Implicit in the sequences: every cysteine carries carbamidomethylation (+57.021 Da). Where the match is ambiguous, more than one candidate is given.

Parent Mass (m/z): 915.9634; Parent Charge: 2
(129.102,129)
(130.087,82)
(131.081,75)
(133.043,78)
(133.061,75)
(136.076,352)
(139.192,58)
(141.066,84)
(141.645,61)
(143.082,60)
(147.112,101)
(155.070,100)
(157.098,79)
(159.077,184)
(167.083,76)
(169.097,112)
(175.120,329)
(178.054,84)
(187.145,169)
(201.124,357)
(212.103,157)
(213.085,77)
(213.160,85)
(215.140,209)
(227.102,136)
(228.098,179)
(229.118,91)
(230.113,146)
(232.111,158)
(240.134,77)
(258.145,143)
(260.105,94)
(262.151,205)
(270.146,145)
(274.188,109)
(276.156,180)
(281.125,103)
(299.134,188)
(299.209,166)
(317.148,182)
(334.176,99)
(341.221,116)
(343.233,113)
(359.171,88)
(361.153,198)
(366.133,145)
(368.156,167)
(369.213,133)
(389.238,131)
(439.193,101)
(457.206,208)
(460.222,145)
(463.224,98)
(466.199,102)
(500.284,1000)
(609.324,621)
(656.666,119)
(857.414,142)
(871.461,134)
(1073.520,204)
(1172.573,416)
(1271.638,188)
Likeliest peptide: ASASSAALVSDYVGYLEK
Posterior probability: 0.99
Mods: none; Chemical formula: C81H127N19O29; Share of listed intensity explained: 39%; Cleavages seen: 10 of 17; Protein match: Uncharacterized protein (LOC100803679, I1KA18); Protein positions: 567-584; Species: Glycine max; Measured neutral mass: 1829.912 Da; Order taken from the database: A1-S2, S5-L8, S10-D11, Y12-V13, G14-Y15
Fragment ions: 129.102 is y1-18, 130.087 is y1-17, 131.081 is a2, 136.076 is immonium Y, 141.066 is b2-18, 147.112 is y1, 159.077 is b2, 212.103 is b3-18, 230.113 is b3, 258.145 is y2-18, 276.156 is y2, 299.134 is b4-18, 317.148 is b4, 334.176 is GYL internal, 366.133 is SDY internal, 389.238 is y3, 457.206 is b6-18, 609.324 is y5, 871.461 is y7, 1073.520 is y9, 1172.573 is y10

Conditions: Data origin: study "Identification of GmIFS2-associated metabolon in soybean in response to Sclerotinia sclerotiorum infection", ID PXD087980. Sample species: Glycine max. Stem protein extract; anti-GFP magnetic bead co-IP; on-bead trypsin digestion; HLB cleanup; Easy-nLC 1000 C18 nano-LC, 150 min gradient; Q Exactive top-10 DDA, m/z 300–2000. Recorded for this sample: strain: Williams 82; material: stem; genotype: GmIFS2-YFP transgenic; treatment: Sclerotinia sclerotiorum infection; extract: anti-GFP co-immunoprecipitation. The proteins had been digested by trypsin. Mass spectrometer: Q Exactive.